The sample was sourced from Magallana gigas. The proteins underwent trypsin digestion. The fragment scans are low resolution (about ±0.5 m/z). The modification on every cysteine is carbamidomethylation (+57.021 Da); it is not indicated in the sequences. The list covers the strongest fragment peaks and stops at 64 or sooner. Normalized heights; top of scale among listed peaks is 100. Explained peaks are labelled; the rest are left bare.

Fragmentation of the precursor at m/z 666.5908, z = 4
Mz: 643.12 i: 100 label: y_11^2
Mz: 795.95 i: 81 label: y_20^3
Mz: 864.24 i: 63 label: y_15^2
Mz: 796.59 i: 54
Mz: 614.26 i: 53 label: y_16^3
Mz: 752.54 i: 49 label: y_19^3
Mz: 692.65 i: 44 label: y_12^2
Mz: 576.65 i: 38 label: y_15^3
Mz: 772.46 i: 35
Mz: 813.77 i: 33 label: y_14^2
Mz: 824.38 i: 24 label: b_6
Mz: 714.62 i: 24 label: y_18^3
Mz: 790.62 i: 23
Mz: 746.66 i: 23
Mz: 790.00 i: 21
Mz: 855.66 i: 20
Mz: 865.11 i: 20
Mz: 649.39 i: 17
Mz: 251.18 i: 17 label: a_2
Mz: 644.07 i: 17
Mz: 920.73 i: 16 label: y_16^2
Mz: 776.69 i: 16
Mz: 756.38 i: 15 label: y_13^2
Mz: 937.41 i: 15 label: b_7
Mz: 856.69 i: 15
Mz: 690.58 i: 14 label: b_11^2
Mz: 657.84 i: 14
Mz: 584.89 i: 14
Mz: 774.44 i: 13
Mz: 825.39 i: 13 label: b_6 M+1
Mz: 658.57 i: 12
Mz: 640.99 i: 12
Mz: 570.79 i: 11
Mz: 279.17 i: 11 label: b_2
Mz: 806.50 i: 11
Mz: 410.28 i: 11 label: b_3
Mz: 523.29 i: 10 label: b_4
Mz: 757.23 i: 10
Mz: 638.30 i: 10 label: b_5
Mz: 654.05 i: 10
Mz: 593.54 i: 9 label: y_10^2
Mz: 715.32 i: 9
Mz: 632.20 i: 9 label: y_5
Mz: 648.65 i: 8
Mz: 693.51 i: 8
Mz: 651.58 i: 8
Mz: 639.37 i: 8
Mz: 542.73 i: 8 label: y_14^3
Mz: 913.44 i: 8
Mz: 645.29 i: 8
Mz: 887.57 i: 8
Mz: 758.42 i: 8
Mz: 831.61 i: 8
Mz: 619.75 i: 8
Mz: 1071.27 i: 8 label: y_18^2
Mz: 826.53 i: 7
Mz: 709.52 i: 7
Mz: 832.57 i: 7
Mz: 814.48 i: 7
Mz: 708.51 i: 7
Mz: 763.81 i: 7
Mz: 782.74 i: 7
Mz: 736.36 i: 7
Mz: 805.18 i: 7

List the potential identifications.
1. DYMIDWITNQVVQNITPDLEKK (near certain, 99%)

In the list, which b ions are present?
b2, b3, b4, b5, b6, b7 and b11.

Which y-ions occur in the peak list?
y5, y10, y11, y12, y13, y14, y15, y16, y18, y19 and y20.

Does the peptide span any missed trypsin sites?
After K21; 1 in total.